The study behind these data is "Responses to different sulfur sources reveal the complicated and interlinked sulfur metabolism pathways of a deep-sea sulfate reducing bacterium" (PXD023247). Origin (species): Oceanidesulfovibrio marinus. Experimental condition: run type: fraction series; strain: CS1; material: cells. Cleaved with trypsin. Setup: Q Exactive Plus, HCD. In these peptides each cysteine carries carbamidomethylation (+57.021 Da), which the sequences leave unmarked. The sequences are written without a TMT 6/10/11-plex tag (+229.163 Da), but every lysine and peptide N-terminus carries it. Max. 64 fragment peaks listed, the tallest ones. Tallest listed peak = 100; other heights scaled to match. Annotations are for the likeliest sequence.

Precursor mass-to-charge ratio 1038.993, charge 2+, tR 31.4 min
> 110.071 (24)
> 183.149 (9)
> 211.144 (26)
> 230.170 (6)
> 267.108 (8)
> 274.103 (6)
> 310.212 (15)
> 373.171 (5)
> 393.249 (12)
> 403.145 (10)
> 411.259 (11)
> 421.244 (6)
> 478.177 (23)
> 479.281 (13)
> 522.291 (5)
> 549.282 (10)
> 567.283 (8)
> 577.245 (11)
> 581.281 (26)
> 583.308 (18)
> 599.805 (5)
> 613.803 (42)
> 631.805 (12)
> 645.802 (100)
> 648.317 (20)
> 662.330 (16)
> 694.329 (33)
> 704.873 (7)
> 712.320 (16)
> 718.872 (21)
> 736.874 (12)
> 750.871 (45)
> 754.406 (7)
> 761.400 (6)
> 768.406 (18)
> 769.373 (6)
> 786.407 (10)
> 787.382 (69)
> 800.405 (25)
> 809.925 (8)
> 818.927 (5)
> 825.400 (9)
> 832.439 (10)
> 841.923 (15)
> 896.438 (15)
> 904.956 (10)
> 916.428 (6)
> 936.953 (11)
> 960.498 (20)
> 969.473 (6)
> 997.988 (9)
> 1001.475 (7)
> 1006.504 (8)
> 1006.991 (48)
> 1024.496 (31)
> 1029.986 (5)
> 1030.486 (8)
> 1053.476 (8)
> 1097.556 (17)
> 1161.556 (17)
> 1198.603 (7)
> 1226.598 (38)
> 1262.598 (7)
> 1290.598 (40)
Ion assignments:
| m/z | ion |
|---|---|
| 478.177 | y5 |
| 577.245 | y6 |
| 787.382 | y8 |
| 916.428 | y9 |
| 1053.476 | y10 |
| 712.320 | b4 |
| 825.400 | b5 |
| 896.438 | b6 |
| 1024.496 | b7 |
| 1161.556 | b8 |
| 581.281 | b8 2+ |
| 1290.598 | b9 |
| 645.802 | b9 2+ |
| 694.329 | b10 2+ |
| 750.871 | b11 2+ |
| 800.405 | b12 2+ |
| 936.953 | b15 2+ |
| 1001.475 | b16 2+ |
| 769.373 | y8-H2O |
| 648.317 | b4-CH4SO |
| 761.400 | b5-CH4SO |
| 832.439 | b6-CH4SO |
| 960.498 | b7-CH4SO |
| 1097.556 | b8-CH4SO |
| 1226.598 | b9-CH4SO |
| 841.923 | b13-H2O 2+ |
| 1262.598 | a9 |
| 1006.991 | prec-CH4SO 2+ |
| 1029.986 | prec-H2O 2+ |
| 1030.486 | prec-NH3 2+ |
| 183.149 | internal-PL-CO |
| 211.144 | internal-PL |
| 267.108 | internal-HE |
| 274.103 | internal-TGD |
| 310.212 | internal-PLV |
| 373.171 | internal-VTGD |
| 403.145 | internal-TGDE |
| 411.259 | internal-PLVT |
| 583.308 | internal-PLVTGD |
| 110.071 | immonium H |
| 230.170 | tag ion |
Call: GM(+15.99)YDLAQHEPLVTGDEG [99%]
Modified residues: oxidation on M2
Share of listed intensity explained: 76%
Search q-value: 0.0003
Source protein: Uncharacterized protein (DQK91_07170, A0A6P1ZM83)
Protein positions: 146-162
Organism: Oceanidesulfovibrio marinus
Neutral mass: 2075.971 Da
Stretches of unproven order: G1-D4, T13-D15